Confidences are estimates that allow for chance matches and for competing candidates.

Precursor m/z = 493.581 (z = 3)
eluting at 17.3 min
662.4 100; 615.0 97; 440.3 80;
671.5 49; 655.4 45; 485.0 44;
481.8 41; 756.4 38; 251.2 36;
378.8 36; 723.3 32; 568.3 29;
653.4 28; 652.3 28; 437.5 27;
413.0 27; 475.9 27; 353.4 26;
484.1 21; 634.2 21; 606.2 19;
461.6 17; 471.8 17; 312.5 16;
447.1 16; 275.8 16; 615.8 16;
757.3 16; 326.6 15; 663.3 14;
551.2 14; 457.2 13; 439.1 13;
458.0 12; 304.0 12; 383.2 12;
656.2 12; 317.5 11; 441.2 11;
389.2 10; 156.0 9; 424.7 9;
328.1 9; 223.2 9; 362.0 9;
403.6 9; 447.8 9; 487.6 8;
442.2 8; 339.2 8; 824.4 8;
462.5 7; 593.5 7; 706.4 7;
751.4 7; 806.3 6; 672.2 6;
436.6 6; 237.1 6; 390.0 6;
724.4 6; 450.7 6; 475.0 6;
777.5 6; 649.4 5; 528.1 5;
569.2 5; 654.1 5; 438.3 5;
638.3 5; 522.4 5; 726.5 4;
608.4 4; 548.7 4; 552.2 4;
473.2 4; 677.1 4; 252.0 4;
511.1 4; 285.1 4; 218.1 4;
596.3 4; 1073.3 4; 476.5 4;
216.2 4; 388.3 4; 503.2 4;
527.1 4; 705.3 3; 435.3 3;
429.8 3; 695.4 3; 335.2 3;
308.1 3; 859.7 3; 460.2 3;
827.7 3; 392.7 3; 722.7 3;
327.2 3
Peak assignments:
- y(1), 156.0
- y(3), 383.2
- y(4), 440.3
- y(5), 568.3
- y(6), 655.4
- y(7), 756.4
- y(7)++, 378.8
- y(12)++, 615.0
- y(13)++, 671.5
- b(2), 251.2
- b(5), 551.2
- b(6), 652.3
- b(6)++, 326.6
- b(7), 723.3
- b(8), 824.4
- b(8)++, 413.0
- b(13)++, 662.4
- y(6)-NH3, 638.3
- b(6)-H2O, 634.2
- b(7)-H2O++, 353.4
- b(13)-H2O++, 653.4
- a(2), 223.2
- p-H2O+++, 487.6
- y(4) isotope, 441.2
- b(5) isotope, 552.2
- y(5) isotope, 569.2
- y(6) isotope, 656.2
- b(7) isotope, 724.4
- y(7) isotope, 757.3
Leading candidate: HLADNTATSQGARH [99%]
Molecular formula: C59H95N23O22 | Calculated mass: 1477.7022 Da | Matched intensity: 56% | Precursor neutral mass: 1477.721 Da | Order taken from the database: A3-N5, A12-R13

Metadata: The sample: organism: Azotobacter chroococcum; strain: NCIMB 8003; material: cells. Enzymatic digestion was performed using trypsin. Recorded with CID fragmentation (instrument: Orbitrap Fusion). Fragment tolerance: 0.5 m/z.